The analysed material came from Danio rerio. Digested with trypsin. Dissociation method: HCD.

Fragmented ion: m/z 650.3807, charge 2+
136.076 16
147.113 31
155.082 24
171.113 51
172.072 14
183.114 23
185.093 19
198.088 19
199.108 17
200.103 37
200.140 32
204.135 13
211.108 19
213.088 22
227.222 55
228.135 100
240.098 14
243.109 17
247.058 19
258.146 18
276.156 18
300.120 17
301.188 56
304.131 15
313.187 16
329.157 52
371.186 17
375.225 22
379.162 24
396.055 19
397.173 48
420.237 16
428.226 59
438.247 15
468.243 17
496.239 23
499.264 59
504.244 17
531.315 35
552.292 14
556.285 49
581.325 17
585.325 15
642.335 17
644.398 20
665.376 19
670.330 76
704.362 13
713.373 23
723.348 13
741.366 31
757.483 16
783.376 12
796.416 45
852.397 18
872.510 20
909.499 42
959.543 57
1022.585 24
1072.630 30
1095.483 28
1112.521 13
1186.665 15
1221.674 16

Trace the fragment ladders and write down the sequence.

Precursor record: m/z 650.3807 | charge 2+ | neutral mass 1298.747 Da.

y series, read from the C-terminus, beginning at water plus a proton (19.018):
y1 147.113: +128.095 = K
y2 276.156: +129.043 = E
y3 375.225: +99.069 = V
y ion 531.315: +156.090 = perhaps R, or G + V (order unknown)
y ion 644.398: +113.083 = L/I
y ion 757.483: +113.085 = L/I
y ion 872.510: +115.027 = D
y ion 959.543: +87.033 = S
y ion 1072.630: +113.087 = L/I
y ion 1186.665: +114.035 = N
How far from the last y ion to MH+? 113.09 = L/I

Putting the steps together: LNLSDLL{156.090}VEK. This is not a full sequence. Mass does not tell L from I, so L stands for either.

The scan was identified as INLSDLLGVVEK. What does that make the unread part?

Gap 156.090 -> GV (156.090)
Its calculated mass is 1298.745 Da, and the precursor gives 1298.747.

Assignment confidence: 99%
Fragment annotation:
147.113 y1
200.140 a2
211.108 b2-17
228.135 b2
258.146 y2-18
276.156 y2
375.225 y3
531.315 y5
585.325 y11-17^2
644.398 y6
757.483 y7
872.510 y8
959.543 y9
1072.630 y10
1186.665 y11